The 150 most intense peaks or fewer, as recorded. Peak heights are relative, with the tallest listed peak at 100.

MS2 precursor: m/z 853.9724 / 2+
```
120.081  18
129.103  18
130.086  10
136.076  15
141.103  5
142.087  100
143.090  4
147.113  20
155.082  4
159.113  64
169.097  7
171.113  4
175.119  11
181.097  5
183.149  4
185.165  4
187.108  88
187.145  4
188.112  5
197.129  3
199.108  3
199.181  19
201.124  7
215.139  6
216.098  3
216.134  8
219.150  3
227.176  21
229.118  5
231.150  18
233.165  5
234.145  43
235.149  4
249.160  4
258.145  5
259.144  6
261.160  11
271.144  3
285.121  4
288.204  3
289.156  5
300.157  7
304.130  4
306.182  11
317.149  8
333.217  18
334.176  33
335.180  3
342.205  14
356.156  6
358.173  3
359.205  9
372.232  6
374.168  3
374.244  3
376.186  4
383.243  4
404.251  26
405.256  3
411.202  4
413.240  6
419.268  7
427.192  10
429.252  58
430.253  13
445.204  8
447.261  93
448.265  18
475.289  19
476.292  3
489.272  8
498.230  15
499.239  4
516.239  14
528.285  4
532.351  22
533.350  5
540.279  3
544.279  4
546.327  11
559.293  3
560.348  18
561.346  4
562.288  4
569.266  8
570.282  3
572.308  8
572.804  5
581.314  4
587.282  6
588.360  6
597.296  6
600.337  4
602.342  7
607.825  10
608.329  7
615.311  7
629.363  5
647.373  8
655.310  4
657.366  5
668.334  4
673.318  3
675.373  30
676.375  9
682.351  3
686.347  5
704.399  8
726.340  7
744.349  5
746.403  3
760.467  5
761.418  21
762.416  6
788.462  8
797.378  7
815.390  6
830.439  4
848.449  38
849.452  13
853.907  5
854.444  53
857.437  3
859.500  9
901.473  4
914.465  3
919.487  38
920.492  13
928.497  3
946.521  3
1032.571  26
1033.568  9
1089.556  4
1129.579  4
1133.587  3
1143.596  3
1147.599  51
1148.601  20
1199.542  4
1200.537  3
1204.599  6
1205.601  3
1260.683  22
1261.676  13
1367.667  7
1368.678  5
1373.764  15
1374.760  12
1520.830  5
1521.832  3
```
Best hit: K(+58.01)FLIDLASGGTAAAVSK
How sure: more likely than not
Measured neutral mass: 1705.930 Da
Peak annotations: 120.08 -> Imm-F, 129.10 -> y1-H2O, 130.09 -> y1-NH3, 147.11 -> y1, 159.11 -> a1, 169.10 -> internal VS-H2O, 171.11 -> internal AV, 187.11 -> internal VS, 188.11 -> internal VS iso1, 199.18 -> internal LI-CO, 201.12 -> internal ID-CO, 216.10 -> internal ASG, 216.13 -> y2-H2O, 227.18 -> internal LI, 229.12 -> internal ID, 233.17 -> internal FL-CO, 234.15 -> y2, 235.15 -> y2 iso1, 258.15 -> internal AVS, 261.16 -> internal FL, 300.16 -> internal DLA, 306.18 -> a2, 317.15 -> b2-NH3, 333.22 -> y3, 334.18 -> b2, 335.18 -> b2 iso1, 342.21 -> internal LID, 374.24 -> internal FLI, 404.25 -> y4, 405.26 -> y4 iso1, 413.24 -> internal IDLA, 419.27 -> a3, 429.25 -> b3-H2O, 430.25 -> b3-H2O iso1, 447.26 -> b3, 448.27 -> b3 iso1, 475.29 -> y5, 476.29 -> y5 iso1, 489.27 -> internal FLID, 532.35 -> a4, 533.35 -> a4 iso1, 546.33 -> y6, 560.35 -> b4, 561.35 -> b4 iso1, 572.31 -> b11-H2O++, 581.31 -> b11++, 607.83 -> b12-H2O++, 608.33 -> b12-H2O++ iso1, 629.36 -> y7-H2O, 647.37 -> y7, 657.37 -> b5-H2O, 675.37 -> b5, 676.38 -> b5 iso1, 704.40 -> y8, 760.47 -> a6, 761.42 -> y9, 762.42 -> y9 iso1, 788.46 -> b6, 830.44 -> y10-H2O, 848.45 -> y10, 849.45 -> y10 iso1, 859.50 -> b7, 901.47 -> y11-H2O, 919.49 -> y11, 920.49 -> y11 iso1, 946.52 -> b8, 1032.57 -> y12, 1033.57 -> y12 iso1, 1129.58 -> y13-H2O, 1147.60 -> y13, 1148.60 -> y13 iso1, 1260.68 -> y14, 1261.68 -> y14 iso1, 1373.76 -> y15, 1374.76 -> y15 iso1, 1520.83 -> y16, 1521.83 -> y16 iso1

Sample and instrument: Species listed for the study: Caenorhabditis elegans and Homo sapiens. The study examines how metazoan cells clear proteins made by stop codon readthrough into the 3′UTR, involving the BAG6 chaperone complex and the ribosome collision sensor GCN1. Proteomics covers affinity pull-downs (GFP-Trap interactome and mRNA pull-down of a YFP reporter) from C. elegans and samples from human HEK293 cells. Cleavage enzyme: trypsin. Fragmentation by HCD; spectra measured on Q Exactive HF.